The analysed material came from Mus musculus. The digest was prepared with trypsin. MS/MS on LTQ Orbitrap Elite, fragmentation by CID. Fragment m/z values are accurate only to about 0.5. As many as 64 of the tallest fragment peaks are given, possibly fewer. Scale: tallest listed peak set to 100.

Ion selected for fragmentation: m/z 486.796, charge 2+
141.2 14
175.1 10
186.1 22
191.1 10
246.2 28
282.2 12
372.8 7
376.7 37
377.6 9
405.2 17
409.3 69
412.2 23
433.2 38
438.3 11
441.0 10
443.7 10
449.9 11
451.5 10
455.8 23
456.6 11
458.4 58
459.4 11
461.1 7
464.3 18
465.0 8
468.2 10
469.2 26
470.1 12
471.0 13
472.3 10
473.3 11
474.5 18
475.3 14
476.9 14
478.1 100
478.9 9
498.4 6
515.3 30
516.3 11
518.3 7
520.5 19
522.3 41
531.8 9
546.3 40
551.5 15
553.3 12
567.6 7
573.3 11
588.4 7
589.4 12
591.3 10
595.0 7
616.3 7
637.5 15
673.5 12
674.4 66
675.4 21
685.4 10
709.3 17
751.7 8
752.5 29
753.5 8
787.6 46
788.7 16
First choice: K[+57.0215]LTDIGIR, leaning / [+57.0215]-KLTDIGIR, doubtful
The doubt is over which residue is modified.
Protein: Long-chain specific acyl-CoA dehydrogenase, mitochondrial (Acadl, A0A0R4J083)
Species: Mus musculus
Labelled peaks for the leading candidate: prec-18^2 478.1; y6 674.4; y4 458.4; y7 787.6; b4 515.3; y6 isotope 675.4; y7 isotope 788.7; b2-17 282.2; y4 isotope 459.4; y5 573.3; b4 isotope 516.3; b6 685.4; y1 175.1; b4-17 498.4